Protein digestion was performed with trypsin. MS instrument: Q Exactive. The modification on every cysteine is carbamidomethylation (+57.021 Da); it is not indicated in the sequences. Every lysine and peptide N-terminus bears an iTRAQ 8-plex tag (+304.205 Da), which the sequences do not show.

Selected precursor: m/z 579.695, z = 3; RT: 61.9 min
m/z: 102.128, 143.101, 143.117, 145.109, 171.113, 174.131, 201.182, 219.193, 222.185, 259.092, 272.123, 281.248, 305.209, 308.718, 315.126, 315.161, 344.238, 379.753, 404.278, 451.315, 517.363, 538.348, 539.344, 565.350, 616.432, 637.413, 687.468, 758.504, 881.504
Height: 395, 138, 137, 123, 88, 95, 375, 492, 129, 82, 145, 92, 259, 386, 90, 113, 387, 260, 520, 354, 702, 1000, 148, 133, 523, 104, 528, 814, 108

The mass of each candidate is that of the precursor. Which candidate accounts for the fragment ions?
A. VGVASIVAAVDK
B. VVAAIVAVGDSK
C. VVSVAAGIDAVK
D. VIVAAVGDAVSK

Pick D, VIVAAVGDAVSK.

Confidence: 99%
Assignments: {"143.12": "int(VA-CO)", "171.11": "int(VA)", "272.12": "int(VGD)", "305.21": "tag ion", "404.28": "b1", "451.32": "y1", "517.36": "b2", "538.35": "y2", "616.43": "b3", "637.41": "y3", "687.47": "b4", "758.50": "b5"}